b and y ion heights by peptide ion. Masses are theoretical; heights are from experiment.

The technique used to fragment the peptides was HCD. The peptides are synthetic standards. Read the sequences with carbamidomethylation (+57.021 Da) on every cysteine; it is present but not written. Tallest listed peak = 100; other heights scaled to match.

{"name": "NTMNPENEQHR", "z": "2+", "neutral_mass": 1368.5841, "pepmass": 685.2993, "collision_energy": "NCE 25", "productMz": [175.119, 216.098, 312.178, 347.138, 440.236, 455.212, 461.181, 512.234, 569.279, 577.754, 628.278, 683.322, 909.417, 1023.460, 1058.421, 1154.501, 1195.480], "rel": [5.7, 29.5, 1.8, 14.5, 2.4, 13.2, 23.8, 19.3, 5.3, 30.7, 10.5, 8.1, 100.0, 40.6, 2.5, 14.6, 2.1], "ion": ["y1", "b2", "y2", "b3", "y3", "y7(2+)", "b4", "y8(2+)", "y4", "y9(2+)", "y10(2+)", "y5", "y7", "y8", "b9", "y9", "b10"]}

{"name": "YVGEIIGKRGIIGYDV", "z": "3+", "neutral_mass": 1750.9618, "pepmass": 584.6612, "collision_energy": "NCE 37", "productMz": [118.086, 233.113, 263.139, 320.160, 396.177, 449.203, 453.198, 537.309, 539.306, 562.287, 566.282, 593.851, 595.848, 652.390, 678.904, 716.912, 745.422, 794.956, 817.949, 892.489, 1020.584, 1073.610, 1077.605, 1186.694, 1190.689, 1303.773, 1356.800], "rel": [76.2, 100.0, 72.9, 24.9, 4.7, 32.3, 3.1, 22.0, 2.6, 3.6, 4.3, 14.8, 8.0, 7.3, 2.2, 1.6, 36.0, 10.4, 5.5, 11.1, 8.4, 44.4, 56.5, 15.5, 27.5, 6.8, 2.1], "ion": ["y1", "y2", "b2", "b3", "y3", "b4", "y4", "b10(2+)", "y10(2+)", "b5", "y5", "b11(2+)", "y11(2+)", "y12(2+)", "b13(2+)", "y13(2+)", "y14(2+)", "y15(2+)", "b15(2+)", "y8", "y9", "b10", "y10", "b11", "y11", "y12", "b13"]}

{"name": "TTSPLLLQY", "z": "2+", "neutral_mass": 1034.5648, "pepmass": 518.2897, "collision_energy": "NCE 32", "productMz": [182.081, 203.103, 310.140, 500.271, 613.356, 726.440], "rel": [100.0, 12.6, 25.9, 33.0, 34.2, 9.7], "ion": ["y1", "b2", "y2", "b5", "b6", "b7"]}

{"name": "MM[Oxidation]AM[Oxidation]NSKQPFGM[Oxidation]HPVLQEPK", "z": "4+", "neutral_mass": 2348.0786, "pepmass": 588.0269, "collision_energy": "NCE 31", "productMz": [244.166, 279.083, 350.120, 373.208, 405.740, 413.666, 465.908, 474.269, 477.696, 497.156, 501.267, 513.879, 547.787, 576.298, 580.303, 611.199, 614.351, 616.947, 618.317, 649.832, 659.633, 691.008, 698.231, 698.358, 713.419, 740.020, 762.387, 770.314, 810.472, 826.326, 926.972, 947.531, 954.384, 988.946], "rel": [74.1, 27.9, 9.4, 3.5, 41.2, 1.9, 18.0, 7.7, 10.1, 4.2, 4.5, 3.0, 2.5, 17.4, 4.4, 4.2, 16.1, 2.8, 7.8, 13.5, 2.5, 52.5, 5.3, 100.0, 3.7, 33.2, 6.5, 2.8, 38.0, 6.1, 3.8, 3.4, 4.6, 3.3], "ion": ["y2", "b2", "b3", "y3", "y7(2+)", "b7(2+)", "y12(3+)", "y8(2+)", "b8(2+)", "b4", "y4", "b13(3+)", "y9(2+)", "y10(2+)", "y15(3+)", "b5", "y5", "b16(3+)", "y16(3+)", "y11(2+)", "b17(3+)", "y18(3+)", "b6", "y12(2+)", "y6", "y19(3+)", "y13(2+)", "b13(2+)", "y7", "b7", "y16(2+)", "y8", "b8", "b17(2+)"]}

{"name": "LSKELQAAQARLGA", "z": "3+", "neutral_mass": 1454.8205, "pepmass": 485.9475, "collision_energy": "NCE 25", "productMz": [147.076, 201.123, 260.160, 286.176, 308.182, 329.218, 343.701, 350.205, 379.219, 385.724, 416.262, 421.243, 443.249, 458.261, 485.272, 487.299, 499.791, 520.790, 571.345, 598.841, 615.357, 628.359, 655.383, 671.875, 683.894, 686.394, 699.404, 757.432, 770.441, 841.478, 885.490, 998.574, 1127.617], "rel": [10.3, 6.7, 2.4, 1.2, 9.1, 1.1, 11.8, 17.0, 3.6, 29.1, 9.7, 12.6, 1.8, 4.6, 5.1, 58.6, 0.7, 0.8, 6.6, 6.6, 100.0, 15.9, 3.7, 45.7, 2.5, 37.8, 11.3, 29.7, 17.1, 7.1, 1.3, 0.6, 0.7], "ion": ["y2", "b2", "y3", "b5(2+)", "y6(2+)", "b3", "y7(2+)", "b6(2+)", "y8(2+)", "b7(2+)", "y4", "b8(2+)", "y9(2+)", "b4", "b9(2+)", "y5", "y10(2+)", "b10(2+)", "b5", "b11(2+)", "y6", "y12(2+)", "b12(2+)", "y13(2+)", "b13(2+)", "y7", "b6", "y8", "b7", "b8", "y9", "y10", "y11"]}

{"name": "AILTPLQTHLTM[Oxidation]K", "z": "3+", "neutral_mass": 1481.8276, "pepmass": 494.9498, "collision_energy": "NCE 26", "productMz": [147.113, 185.128, 294.148, 298.213, 395.196, 399.260, 437.726, 508.280, 542.795, 593.318, 645.339, 649.860, 874.445, 987.529, 1084.582], "rel": [7.4, 31.8, 1.5, 5.6, 3.7, 2.7, 2.4, 1.8, 100.0, 40.4, 2.3, 31.7, 3.1, 1.5, 5.8], "ion": ["y1", "b2", "y2", "b3", "y3", "b4", "y7(2+)", "y4", "y9(2+)", "y10(2+)", "y5", "y11(2+)", "y7", "y8", "y9"]}

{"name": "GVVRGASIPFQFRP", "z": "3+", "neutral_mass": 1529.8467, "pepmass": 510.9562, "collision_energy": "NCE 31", "productMz": [116.071, 157.097, 272.172, 314.182, 347.687, 396.214, 419.240, 540.325, 547.299, 627.357, 687.886, 694.367, 708.399, 740.441, 791.420, 984.562], "rel": [5.5, 2.4, 3.5, 1.5, 1.8, 75.8, 23.9, 7.1, 65.1, 81.5, 4.3, 72.7, 4.6, 80.9, 100.0, 2.0], "ion": ["y1", "b2", "y2", "b7(2+)", "y5(2+)", "y6(2+)", "y3", "b6", "y4", "b7", "y12(2+)", "y5", "b13(2+)", "b8", "y6", "b10"]}

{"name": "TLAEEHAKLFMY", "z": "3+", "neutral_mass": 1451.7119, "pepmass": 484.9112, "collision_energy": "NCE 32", "productMz": [182.081, 215.139, 286.176, 313.122, 415.219, 455.236, 460.190, 497.272, 519.758, 584.279, 619.797, 676.339, 701.369, 752.357, 772.406, 880.452, 909.465, 1038.508], "rel": [100.0, 57.2, 5.4, 57.4, 7.8, 20.7, 5.4, 3.5, 10.9, 11.6, 86.3, 12.7, 13.8, 6.1, 24.5, 4.6, 14.5, 6.8], "ion": ["y1", "b2", "b3", "y2", "b4", "y7(2+)", "y3", "b9(2+)", "y8(2+)", "y9(2+)", "y10(2+)", "y11(2+)", "y5", "b7", "y6", "b8", "y7", "y8"]}

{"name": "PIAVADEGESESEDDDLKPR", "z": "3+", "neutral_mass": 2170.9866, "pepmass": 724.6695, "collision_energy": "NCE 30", "productMz": [175.119, 211.144, 257.179, 272.172, 282.181, 314.692, 372.206, 381.250, 400.267, 452.287, 513.351, 537.757, 628.378, 645.794, 738.826, 743.405, 753.378, 803.347, 858.432, 860.861, 882.420, 896.379, 945.914, 981.432, 987.474, 1074.506, 1290.581], "rel": [15.7, 63.9, 10.5, 75.4, 66.5, 11.7, 10.7, 14.2, 23.4, 8.2, 28.8, 31.6, 8.7, 10.1, 28.8, 17.1, 19.2, 19.7, 30.2, 50.2, 9.4, 100.0, 67.6, 22.5, 29.4, 42.7, 24.2], "ion": ["y1", "b2", "y4(2+)", "y2", "b3", "y5(2+)", "y6(2+)", "b4", "y3", "b5", "y4", "y9(2+)", "y5", "y11(2+)", "y13(2+)", "y6", "b8", "y14(2+)", "y7", "y15(2+)", "b9", "y16(2+)", "y17(2+)", "y18(2+)", "y8", "y9", "y11"]}

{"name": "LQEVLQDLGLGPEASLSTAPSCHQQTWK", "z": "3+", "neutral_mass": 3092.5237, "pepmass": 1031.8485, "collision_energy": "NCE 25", "productMz": [242.150, 371.193, 470.261, 583.345, 586.269, 690.357, 711.404, 715.828, 815.886, 826.430, 827.416, 851.404, 939.515, 964.452, 992.963, 996.536, 1049.505, 1078.016, 1109.620, 1134.557, 1166.642, 1171.531, 1192.071, 1242.568, 1256.100, 1312.642, 1343.616, 1362.177, 1426.698, 1430.648], "rel": [31.1, 31.9, 32.9, 20.3, 9.5, 2.5, 11.3, 7.6, 3.2, 12.1, 3.1, 3.5, 12.7, 30.7, 100.0, 7.9, 22.4, 78.3, 14.3, 30.6, 3.2, 44.2, 52.4, 9.8, 41.8, 59.4, 7.5, 17.8, 25.5, 12.8], "ion": ["b2", "b3", "b4", "b5", "y9(2+)", "y5", "b6", "y12(2+)", "y14(2+)", "b7", "y6", "y15(2+)", "b8", "y17(2+)", "y18(2+)", "b9", "y19(2+)", "y20(2+)", "b10", "y21(2+)", "b11", "y9", "y22(2+)", "y10", "y23(2+)", "y24(2+)", "y11", "y25(2+)", "y26(2+)", "y12"]}